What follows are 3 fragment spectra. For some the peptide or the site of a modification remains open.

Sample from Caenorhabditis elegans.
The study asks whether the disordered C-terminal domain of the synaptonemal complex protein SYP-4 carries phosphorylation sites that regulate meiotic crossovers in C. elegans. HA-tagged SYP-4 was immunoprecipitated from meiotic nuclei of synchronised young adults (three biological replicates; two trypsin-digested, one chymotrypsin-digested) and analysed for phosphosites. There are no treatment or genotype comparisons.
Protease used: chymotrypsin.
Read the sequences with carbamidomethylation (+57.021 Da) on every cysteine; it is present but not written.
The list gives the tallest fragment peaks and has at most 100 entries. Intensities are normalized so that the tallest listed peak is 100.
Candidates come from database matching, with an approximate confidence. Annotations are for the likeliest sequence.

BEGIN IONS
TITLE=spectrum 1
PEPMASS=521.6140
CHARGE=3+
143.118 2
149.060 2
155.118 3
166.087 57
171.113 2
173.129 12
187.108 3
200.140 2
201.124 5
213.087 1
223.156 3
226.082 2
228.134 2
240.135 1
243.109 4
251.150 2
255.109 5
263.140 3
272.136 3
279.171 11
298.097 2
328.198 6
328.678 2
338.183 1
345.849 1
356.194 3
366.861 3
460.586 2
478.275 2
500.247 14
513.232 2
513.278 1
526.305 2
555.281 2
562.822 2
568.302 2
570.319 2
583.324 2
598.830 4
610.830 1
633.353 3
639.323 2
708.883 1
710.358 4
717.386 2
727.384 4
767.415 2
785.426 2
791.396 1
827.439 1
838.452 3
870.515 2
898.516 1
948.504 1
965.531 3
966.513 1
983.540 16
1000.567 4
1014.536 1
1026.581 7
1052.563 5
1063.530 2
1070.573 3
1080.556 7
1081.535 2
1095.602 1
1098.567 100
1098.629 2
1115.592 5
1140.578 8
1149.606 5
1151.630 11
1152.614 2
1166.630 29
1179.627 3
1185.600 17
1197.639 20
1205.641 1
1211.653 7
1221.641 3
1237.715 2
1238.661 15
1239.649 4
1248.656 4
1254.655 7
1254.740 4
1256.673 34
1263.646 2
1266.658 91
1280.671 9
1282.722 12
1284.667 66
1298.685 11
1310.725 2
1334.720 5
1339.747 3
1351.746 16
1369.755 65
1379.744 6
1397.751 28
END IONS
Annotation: none
Potential peptides: none found

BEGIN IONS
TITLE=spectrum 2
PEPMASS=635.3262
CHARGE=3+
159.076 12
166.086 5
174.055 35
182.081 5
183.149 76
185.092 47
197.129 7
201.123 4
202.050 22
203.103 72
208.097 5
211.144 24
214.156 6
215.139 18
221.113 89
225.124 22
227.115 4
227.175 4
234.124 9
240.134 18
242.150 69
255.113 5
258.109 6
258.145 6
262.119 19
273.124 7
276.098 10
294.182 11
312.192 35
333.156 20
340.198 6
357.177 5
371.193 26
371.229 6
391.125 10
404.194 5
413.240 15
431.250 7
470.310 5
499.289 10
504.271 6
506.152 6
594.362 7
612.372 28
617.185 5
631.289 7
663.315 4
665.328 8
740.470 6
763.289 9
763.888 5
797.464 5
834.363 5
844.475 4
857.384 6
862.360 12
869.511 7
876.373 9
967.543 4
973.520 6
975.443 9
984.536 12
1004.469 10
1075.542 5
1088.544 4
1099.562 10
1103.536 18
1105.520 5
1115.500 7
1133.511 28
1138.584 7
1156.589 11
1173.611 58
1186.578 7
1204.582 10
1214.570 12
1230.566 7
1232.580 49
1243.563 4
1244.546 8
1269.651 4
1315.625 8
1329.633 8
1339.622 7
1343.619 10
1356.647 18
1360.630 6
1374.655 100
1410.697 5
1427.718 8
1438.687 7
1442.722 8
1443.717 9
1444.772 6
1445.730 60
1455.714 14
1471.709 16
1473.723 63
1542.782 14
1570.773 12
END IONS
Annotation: none
Potential peptides: no confident match

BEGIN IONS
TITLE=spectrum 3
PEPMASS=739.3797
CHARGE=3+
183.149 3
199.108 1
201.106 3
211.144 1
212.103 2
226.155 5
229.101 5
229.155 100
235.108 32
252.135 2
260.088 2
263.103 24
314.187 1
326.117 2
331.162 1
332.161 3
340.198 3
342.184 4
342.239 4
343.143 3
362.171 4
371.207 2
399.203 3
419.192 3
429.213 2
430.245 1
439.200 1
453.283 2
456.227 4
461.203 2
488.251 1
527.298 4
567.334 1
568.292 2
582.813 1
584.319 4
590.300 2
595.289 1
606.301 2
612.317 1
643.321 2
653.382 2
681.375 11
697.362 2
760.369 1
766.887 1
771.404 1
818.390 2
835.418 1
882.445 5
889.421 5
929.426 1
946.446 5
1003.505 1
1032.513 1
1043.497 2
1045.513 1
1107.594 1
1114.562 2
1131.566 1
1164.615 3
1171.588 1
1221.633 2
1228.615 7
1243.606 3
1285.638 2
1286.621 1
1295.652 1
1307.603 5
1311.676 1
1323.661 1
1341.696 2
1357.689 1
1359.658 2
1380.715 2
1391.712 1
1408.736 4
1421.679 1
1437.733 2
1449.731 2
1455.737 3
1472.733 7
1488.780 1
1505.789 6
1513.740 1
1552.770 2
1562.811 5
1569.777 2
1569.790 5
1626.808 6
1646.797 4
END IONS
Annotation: 229.16 y2, 235.11 a2, 263.10 b2, 681.38 int. PKNPML, 229.10 int. PM, 226.16 int. PK, 1307.60 b12, 456.23 int. NPML, 1646.80 b15, 362.17 b3, 527.30 int. PPFGK, 342.18 int. PPF, 342.24 y3, 343.14 int. NPM, 1243.61 b12-CH4SO, 340.20 int. PKN, 201.11 int. PM-CO, 419.19 b4, 399.20 int. GPPF, 252.14 int. GPP, 212.10 int. NP, 568.29 int. PKNPM, 1032.51 b10, 430.25 int. PFGK, 211.14 y2-H2O, 766.89 b14^2, 595.29 b6-H2O, 760.37 b7
Potential peptides:
* DFVGPPFGKSM[Oxidation]QPKNPMLPL | almost certain
Formula: C102H158N24O27S2
Theoretical neutral mass: 2215.1170 Da